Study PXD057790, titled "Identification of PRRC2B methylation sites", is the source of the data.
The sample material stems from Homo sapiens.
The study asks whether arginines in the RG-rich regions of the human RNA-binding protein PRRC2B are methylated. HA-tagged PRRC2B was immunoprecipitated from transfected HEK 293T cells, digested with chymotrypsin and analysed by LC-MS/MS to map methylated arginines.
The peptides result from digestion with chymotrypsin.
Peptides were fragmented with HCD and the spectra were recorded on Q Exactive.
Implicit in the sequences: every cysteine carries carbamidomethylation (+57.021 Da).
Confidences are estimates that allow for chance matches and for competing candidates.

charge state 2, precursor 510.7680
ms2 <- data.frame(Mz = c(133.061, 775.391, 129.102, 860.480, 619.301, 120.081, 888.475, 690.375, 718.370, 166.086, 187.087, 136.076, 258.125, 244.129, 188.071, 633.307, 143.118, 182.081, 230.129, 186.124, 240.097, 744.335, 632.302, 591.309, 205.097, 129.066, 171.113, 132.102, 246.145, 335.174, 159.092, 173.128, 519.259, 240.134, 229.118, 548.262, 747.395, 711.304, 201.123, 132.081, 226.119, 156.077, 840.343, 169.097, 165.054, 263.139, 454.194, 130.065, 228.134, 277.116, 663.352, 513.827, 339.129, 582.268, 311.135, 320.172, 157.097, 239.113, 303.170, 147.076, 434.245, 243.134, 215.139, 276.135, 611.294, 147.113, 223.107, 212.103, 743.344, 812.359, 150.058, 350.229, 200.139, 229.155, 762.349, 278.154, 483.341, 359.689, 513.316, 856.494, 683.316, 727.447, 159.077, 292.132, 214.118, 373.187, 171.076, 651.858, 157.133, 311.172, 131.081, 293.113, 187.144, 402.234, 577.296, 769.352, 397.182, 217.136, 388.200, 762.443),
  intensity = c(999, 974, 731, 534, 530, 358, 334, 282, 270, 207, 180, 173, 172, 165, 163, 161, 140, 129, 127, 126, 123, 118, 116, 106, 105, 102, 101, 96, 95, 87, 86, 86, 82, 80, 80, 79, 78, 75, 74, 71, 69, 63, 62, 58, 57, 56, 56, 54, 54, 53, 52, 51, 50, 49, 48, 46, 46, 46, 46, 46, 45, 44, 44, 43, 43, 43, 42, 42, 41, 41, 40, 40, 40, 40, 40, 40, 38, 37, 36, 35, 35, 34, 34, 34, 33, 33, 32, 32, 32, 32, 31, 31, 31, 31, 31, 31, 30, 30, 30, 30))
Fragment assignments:
  133.061 y1
  775.391 b7
  860.480 a8
  619.301 b5
  888.475 b8
  690.375 a6
  718.370 b6
  136.076 imm(Y)
  591.309 a5
  246.145 y2
  229.118 y2-NH3
  548.262 b4
  747.395 a7
  228.134 y2-H2O
  320.172 b2
  303.170 y3
  359.689 b6²⁺
  402.234 y4
  388.200 b7²⁺
Proposed peptide: RYPMAVGLN
Estimated confidence: very high
Elemental formula: C45H73N13O12S; Explained intensity: 43%; Bonds covered: 6 of 8; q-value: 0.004; Termini: one end was not made by the enzyme; Order not shown by the fragments: R1-Y2, P3-M4